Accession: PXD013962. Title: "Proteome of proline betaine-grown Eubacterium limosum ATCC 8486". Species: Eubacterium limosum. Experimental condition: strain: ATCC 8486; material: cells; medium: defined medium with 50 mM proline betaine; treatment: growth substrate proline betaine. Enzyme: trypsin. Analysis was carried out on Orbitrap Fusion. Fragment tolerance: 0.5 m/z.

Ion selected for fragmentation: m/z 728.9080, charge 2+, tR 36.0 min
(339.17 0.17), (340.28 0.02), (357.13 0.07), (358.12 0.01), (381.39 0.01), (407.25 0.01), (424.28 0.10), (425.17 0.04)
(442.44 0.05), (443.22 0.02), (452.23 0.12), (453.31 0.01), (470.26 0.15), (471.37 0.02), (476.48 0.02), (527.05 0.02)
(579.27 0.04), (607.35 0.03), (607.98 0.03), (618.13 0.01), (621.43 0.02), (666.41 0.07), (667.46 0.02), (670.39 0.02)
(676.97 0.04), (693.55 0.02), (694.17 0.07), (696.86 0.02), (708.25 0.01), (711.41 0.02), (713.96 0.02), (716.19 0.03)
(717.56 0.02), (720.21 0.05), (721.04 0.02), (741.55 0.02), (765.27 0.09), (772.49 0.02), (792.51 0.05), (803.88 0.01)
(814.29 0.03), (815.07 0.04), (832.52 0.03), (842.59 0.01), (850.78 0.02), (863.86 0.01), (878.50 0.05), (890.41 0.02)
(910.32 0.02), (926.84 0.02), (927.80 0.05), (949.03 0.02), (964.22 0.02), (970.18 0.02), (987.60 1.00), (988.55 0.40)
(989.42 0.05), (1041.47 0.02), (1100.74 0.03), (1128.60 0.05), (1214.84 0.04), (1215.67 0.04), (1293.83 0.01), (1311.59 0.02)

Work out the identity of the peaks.
607.35 -> y5 | 987.60 -> y9 | 1100.74 -> y10 +I | 1214.84 -> y11 +N | 607.98 -> y11++ | 357.13 -> b3 +ELN | 470.26 -> b4 +I | 666.41 -> b6 +PV | 339.17 -> b3-H2O | 452.23 -> b4-H2O | 832.52 -> b8-H2O | 358.12 -> b3 13C | 471.37 -> b4 13C | 667.46 -> b6 13C | 988.55 -> y9 13C

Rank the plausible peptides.
ELNIPVALMLDTK [near certain]